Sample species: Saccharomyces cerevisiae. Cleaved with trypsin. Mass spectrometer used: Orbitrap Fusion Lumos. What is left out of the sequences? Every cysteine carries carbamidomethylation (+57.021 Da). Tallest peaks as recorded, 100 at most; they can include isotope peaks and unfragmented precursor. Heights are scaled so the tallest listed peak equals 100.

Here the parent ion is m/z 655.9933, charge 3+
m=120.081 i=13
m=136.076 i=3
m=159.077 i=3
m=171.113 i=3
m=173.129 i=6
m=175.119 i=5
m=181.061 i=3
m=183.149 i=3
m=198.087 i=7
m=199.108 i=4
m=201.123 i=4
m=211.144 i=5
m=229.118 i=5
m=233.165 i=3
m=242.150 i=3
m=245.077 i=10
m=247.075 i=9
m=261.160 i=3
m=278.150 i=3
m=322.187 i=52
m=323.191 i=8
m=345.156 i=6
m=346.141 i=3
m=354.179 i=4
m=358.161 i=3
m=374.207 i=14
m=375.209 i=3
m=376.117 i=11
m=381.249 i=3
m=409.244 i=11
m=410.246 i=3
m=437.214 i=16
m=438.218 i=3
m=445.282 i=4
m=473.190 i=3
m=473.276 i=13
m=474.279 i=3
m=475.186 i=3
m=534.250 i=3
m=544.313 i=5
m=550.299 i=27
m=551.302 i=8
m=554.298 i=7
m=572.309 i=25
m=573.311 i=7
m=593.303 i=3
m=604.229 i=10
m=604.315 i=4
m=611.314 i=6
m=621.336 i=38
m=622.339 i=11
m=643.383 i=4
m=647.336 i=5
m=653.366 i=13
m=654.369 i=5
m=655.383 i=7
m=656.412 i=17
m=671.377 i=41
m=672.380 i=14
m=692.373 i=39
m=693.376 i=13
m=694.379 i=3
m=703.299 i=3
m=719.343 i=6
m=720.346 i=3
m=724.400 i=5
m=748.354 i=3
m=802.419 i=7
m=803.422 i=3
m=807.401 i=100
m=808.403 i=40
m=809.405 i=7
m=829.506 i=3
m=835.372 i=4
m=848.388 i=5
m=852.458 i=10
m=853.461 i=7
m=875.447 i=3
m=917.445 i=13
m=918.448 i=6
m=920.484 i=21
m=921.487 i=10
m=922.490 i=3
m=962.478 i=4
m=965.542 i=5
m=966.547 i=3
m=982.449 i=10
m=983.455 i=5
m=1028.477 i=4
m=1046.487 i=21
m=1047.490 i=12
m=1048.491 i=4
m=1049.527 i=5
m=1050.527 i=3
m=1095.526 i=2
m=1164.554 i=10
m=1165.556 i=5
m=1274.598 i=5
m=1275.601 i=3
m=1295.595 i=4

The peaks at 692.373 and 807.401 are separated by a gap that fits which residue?
The match is aspartate (D): gap 115.028, residue mass 115.027.

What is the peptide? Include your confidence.
1) PTPLYVMDEIDAALDFR 99%

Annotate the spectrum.
F immonium at 120.081, Y immonium at 136.076, a2 at 171.113, y1 at 175.119, PL-CO internal at 183.149, b2 at 199.108, ID-CO internal at 201.123, PL internal at 211.144, ID internal at 229.118, DE internal at 245.077, MD internal at 247.075, b3-H2O at 278.150, y2 at 322.187, y2 isotope at 323.191, VMD internal at 346.141, DEI internal at 358.161, PLY internal at 374.207, PLY internal isotope at 375.209, MDE internal at 376.117, a4 at 381.249, b4 at 409.244, b4 isotope at 410.246, y3 at 437.214, y3 isotope at 438.218, DEID internal at 473.190, PLYV internal at 473.276, PLYV internal isotope at 474.279, VMDE internal at 475.186, a5 at 544.313, y4 at 550.299, y4 isotope at 551.302, b5-H2O at 554.298, b5 at 572.309, b5 isotope at 573.311, y5-NH3 at 604.315, y5 at 621.336, y5 isotope at 622.339, a6 at 643.383, b6-H2O at 653.366, b6-H2O isotope at 654.369, b6 at 671.377, b6 isotope at 672.380, y6 at 692.373, y6 isotope at 693.376, y6 2nd isotope at 694.379, PLYVMD internal at 719.343, PLYVMD internal isotope at 720.346, b7 at 802.419, b7 isotope at 803.422, y7 at 807.401, y7 isotope at 808.403, y7 2nd isotope at 809.405, b8 at 917.445, b8 isotope at 918.448, y8 at 920.484, y8 isotope at 921.487, y8 2nd isotope at 922.490, b9-H2O at 1028.477, b9 at 1046.487, b9 isotope at 1047.490, b9 2nd isotope at 1048.491, y9 at 1049.527, y9 isotope at 1050.527, y10 at 1164.554, y10 isotope at 1165.556, b11 at 1274.598, b11 isotope at 1275.601, y11 at 1295.595

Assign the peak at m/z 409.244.
m/z: 409.244 | Ion: b4 | Description: the first 4 residues (PTPL), charge 1+

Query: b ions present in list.
b2, b4, b5, b6, b7, b8, b9 and b11.

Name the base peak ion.
The ion y7 gives the peak at m/z 807.401; it corresponds to the last 7 residues (DAALDFR), charge 1+.

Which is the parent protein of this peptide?
Structural maintenance of chromosomes protein 4 (SMC4, Q12267), residues 1344 to 1360.